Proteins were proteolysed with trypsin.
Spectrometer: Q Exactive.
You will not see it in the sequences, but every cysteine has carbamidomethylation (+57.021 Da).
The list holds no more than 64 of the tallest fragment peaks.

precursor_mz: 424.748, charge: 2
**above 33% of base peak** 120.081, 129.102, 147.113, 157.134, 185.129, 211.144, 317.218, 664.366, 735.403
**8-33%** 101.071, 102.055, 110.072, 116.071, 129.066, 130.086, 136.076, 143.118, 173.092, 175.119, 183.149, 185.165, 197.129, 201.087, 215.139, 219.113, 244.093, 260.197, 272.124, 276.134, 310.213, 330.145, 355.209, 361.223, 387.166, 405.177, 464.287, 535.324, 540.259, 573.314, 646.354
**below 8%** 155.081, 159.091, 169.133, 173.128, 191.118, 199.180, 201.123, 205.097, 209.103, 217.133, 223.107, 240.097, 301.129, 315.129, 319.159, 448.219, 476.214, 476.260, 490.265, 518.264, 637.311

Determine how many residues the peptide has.
Residues: 8.

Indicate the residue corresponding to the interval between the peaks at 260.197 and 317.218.
Between the peaks lies a gap of 57.021, matching glycine (G), for which the residue mass is 57.021.

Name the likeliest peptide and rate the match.
  LAEAFGIK (0.99)

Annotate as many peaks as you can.
157.13 is a2, 735.40 is y7, 120.08 is imm. F, 147.11 is y1, 664.37 is y6, 185.13 is b2, 317.22 is y3, 129.10 is y1-H2O, 201.09 is int AE, 535.32 is y5, 464.29 is y4, 130.09 is y1-NH3, 276.13 is int AFG, 260.20 is y2, 272.12 is int AEA, 102.06 is imm. E, 405.18 is int EAFG, 173.09 is int AE-CO, 219.11 is int AF, 646.35 is y6-H2O, 205.10 is int FG, 191.12 is int AF-CO

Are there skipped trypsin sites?
No missed cleavages.

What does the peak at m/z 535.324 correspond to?
The ion at m/z 535.324 is y5, corresponding to the last 5 residues (AFGIK), charge 1+.

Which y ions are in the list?
y1, y2, y3, y4, y5, y6 and y7.